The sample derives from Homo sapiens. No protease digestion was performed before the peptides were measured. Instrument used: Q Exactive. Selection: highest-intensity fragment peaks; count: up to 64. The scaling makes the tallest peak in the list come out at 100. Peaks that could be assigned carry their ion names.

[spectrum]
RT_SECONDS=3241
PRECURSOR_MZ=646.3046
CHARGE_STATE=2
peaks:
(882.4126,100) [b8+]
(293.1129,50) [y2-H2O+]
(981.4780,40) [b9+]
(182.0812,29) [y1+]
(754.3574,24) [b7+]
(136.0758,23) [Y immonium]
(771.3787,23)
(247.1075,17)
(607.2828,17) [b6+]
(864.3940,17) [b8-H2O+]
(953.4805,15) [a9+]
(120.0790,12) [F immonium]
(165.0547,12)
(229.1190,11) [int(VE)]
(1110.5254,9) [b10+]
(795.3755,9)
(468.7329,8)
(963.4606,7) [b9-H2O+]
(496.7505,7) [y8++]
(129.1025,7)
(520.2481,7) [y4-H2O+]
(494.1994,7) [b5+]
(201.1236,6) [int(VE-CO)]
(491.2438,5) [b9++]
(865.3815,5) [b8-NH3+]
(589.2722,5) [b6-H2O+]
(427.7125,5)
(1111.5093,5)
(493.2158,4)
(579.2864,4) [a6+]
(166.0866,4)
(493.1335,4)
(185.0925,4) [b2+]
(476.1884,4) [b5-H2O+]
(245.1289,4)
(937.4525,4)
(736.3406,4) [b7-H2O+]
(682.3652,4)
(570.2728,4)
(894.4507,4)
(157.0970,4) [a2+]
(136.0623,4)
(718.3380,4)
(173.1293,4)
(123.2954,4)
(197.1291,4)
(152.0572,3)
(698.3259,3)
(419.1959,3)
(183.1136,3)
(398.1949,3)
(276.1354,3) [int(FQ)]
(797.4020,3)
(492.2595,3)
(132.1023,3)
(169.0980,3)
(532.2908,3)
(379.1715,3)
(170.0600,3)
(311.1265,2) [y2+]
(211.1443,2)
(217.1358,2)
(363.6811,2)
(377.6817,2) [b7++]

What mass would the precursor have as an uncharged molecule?
1290.595 Da, obtained as 2 × (m/z − 1.00728).

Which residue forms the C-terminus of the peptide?
Tyrosine, Y.

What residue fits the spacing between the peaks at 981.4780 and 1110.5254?
Gap 129.0474: glutamate (E), residue mass 129.0426.

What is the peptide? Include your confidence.
SPDGHLFQVEY
Certainty: near certain, 99%